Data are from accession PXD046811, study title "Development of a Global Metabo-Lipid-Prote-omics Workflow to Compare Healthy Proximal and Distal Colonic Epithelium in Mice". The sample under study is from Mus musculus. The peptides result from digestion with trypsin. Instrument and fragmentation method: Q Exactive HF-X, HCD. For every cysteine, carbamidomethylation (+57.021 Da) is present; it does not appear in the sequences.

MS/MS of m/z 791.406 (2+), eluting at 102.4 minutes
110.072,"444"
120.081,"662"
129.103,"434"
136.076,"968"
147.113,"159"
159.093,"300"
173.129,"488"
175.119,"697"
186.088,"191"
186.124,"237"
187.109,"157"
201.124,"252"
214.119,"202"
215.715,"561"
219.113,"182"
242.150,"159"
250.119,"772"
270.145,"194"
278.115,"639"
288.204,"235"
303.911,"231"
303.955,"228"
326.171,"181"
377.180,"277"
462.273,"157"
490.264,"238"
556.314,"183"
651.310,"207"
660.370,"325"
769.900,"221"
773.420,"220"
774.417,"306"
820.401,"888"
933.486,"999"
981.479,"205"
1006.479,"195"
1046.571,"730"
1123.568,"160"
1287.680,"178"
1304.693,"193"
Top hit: NYSK[+43.0058]LLCGLLSDR (0.90)
PTMs: carbamylation on K4; Elemental formula: C67H112N20O22S; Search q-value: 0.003; Neutral mass: 1580.797 Da; Residues whose order the peaks leave open: N1-Y2, S3-K4, G8-L9, S11-D12
What each peak is: 136.08 is Y immonium, 173.13 is internal LS-CO, 175.12 is y1+, 201.12 is internal LS, 250.12 is a2+, 278.12 is b2+, 377.18 is y3+, 490.26 is y4+, 660.37 is y6+, 820.40 is y7+, 933.49 is y8+, 1046.57 is y9+, 1287.68 is y11-NH3+, 1304.69 is y11+